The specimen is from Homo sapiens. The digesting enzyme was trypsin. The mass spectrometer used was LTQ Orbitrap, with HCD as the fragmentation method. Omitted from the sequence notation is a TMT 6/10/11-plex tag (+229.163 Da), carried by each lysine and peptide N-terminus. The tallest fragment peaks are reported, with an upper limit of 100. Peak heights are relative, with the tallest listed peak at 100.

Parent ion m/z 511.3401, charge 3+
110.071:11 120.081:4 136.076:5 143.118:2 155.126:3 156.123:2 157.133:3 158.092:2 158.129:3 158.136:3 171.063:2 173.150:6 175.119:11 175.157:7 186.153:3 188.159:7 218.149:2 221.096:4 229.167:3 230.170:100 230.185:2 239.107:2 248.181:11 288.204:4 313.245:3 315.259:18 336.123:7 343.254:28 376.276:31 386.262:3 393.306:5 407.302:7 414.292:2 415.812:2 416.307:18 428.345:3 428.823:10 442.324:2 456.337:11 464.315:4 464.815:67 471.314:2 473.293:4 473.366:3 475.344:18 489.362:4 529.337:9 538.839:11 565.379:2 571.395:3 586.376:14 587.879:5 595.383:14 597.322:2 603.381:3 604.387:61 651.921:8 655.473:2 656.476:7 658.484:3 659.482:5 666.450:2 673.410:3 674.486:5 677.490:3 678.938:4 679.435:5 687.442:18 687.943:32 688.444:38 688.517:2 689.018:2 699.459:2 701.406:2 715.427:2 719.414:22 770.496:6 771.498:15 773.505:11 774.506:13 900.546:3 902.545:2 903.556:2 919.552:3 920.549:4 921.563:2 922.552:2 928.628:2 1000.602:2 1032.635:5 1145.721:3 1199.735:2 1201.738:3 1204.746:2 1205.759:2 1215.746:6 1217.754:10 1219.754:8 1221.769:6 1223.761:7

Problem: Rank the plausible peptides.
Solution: IIKDDIK
How sure: high

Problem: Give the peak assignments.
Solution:
- 230.17: tag ion
- 315.26: a1
- 343.25: b1
- 376.28: y1
- 407.30: b3++
- 428.35: a2
- 456.34: b2
- 464.82: b4++
- 489.36: y2
- 538.84: y5++
- 586.38: y3-H2O
- 595.38: y6++
- 604.39: y3
- 701.41: y4-H2O
- 719.41: y4
- 928.63: b4